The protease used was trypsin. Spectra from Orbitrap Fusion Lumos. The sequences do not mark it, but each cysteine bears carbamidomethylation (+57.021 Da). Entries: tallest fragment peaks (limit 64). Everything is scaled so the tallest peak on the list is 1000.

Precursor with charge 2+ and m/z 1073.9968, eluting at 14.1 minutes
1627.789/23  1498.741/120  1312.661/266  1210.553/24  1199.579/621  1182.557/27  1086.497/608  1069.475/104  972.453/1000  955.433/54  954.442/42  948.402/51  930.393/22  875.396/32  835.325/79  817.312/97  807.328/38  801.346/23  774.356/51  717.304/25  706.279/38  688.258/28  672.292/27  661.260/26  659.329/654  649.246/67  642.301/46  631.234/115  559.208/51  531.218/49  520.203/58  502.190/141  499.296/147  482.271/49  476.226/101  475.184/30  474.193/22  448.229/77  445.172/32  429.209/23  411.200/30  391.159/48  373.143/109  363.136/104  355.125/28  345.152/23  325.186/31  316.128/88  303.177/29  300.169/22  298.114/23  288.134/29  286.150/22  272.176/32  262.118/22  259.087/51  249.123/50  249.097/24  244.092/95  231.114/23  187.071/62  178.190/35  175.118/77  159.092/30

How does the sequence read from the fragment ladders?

Precursor m/z 1073.9968, charge 2+, neutral mass 2145.979 Da.

With water plus a proton (19.018) as the starting point, the y ladder from the C-terminus reads:
y1 175.118: +156.100 = R
y2 303.177: +128.059 = Q
y4 499.296: +196.119 = a gap consistent with P + V
y5 659.329: +160.033 = C(+57.02)
y6 774.356: +115.027 = D
y7 875.396: +101.040 = T
y8 972.453: +97.057 = P
y9 1086.497: +114.044 = N
y10 1199.579: +113.082 = L/I
y11 1312.661: +113.082 = L/I
y12 1498.741: +186.080 = W
y13 1627.789: +129.048 = E
From the last y ion to the whole peptide (MH+): 519.20 = unidentified residues

Starting from a proton (1.007), the b series reads from the N-terminus:
b ion 391.159: +390.152 = unidentified residues
b ion 520.203: +129.044 = E
b ion 649.246: +129.043 = E
b ion 835.325: +186.079 = W
b ion 948.402: +113.077 = L/I

Putting the steps together: <gap 390.152>EEWLLNPTDC<gap 196.119>QR. This is not a full sequence. Any L could be I.

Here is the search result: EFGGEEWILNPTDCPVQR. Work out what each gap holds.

EFGG accounts for the 390.152 gap (calc. 390.154).
PV accounts for the 196.119 gap (calc. 196.121).
The peptide's calculated mass is 2145.979 Da.

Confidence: 99%
Peaks accounted for:
| m/z | ion |
|---|---|
| 159.092 | immonium W |
| 175.118 | y1 |
| 187.071 | int. GE |
| 244.092 | int. GGE |
| 249.123 | a2 |
| 262.118 | int. FGG |
| 272.176 | int. WI-CO |
| 286.150 | y2-NH3 |
| 300.169 | int. WI |
| 303.177 | y2 |
| 316.128 | b3-H2O |
| 325.186 | int. LNP |
| 391.159 | b4 |
| 411.200 | int. EWI-H2O |
| 429.209 | int. EWI |
| 445.172 | int. EEW |
| 482.271 | y4-NH3 |
| 499.296 | y4 |
| 502.190 | b5-H2O |
| 520.203 | b5 |
| 631.234 | b6-H2O |
| 642.301 | y5-NH3 |
| 649.246 | b6 |
| 659.329 | y5 |
| 774.356 | y6 |
| 807.328 | a7 |
| 817.312 | b7-H2O |
| 835.325 | b7 |
| 875.396 | y7 |
| 930.393 | b8-H2O |
| 948.402 | b8 |
| 954.442 | y8-H2O |
| 955.433 | y8-NH3 |
| 972.453 | y8 |
| 1069.475 | y9-NH3 |
| 1086.497 | y9 |
| 1182.557 | y10-NH3 |
| 1199.579 | y10 |
| 1312.661 | y11 |
| 1498.741 | y12 |
| 1627.789 | y13 |